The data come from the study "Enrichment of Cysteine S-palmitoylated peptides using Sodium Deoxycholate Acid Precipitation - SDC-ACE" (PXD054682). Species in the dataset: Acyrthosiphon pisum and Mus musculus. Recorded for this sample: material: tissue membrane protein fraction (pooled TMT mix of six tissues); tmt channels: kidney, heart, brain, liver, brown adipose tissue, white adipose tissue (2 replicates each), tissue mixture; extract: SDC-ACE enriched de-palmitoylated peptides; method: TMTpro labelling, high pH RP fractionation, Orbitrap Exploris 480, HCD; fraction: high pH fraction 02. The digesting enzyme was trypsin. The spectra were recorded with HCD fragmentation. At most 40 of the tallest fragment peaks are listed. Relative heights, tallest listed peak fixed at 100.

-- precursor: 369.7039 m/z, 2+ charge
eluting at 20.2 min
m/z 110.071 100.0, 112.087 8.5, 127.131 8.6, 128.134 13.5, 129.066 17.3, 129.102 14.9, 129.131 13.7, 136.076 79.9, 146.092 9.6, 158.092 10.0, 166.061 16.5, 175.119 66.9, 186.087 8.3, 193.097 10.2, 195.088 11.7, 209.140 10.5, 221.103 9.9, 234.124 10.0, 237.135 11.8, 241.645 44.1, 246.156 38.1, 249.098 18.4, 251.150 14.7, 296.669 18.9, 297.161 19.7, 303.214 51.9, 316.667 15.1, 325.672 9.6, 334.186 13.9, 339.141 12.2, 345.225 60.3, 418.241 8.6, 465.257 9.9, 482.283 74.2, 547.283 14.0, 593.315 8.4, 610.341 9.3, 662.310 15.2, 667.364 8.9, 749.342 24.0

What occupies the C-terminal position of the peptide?
R = arginine.

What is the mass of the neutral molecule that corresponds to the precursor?
(m/z − 1.00728) × 2 = 737.393 Da.

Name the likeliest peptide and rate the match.
AGQHVAR
Match confidence: almost certain, 99%

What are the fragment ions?
| m/z | ion |
|---|---|
| 110.07 | imm. H |
| 112.09 | imm. R-NH3 |
| 129.07 | b2 |
| 158.09 | y1-NH3 |
| 175.12 | y1 |
| 186.09 | int(GQ) |
| 209.14 | int(HV-CO) |
| 237.14 | int(HV) |
| 241.65 | y4 2+ |
| 246.16 | y2 |
| 297.16 | y5-NH3 2+ |
| 325.67 | y6-NH3 2+ |
| 334.19 | y6 2+ |
| 345.23 | y3 |
| 465.26 | y4-NH3 |
| 482.28 | y4 |
| 593.32 | y5-NH3 |
| 610.34 | y5 |
| 667.36 | y6 |

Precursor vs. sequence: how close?
Error 0.0 ppm vs. calculated m/z 369.7039.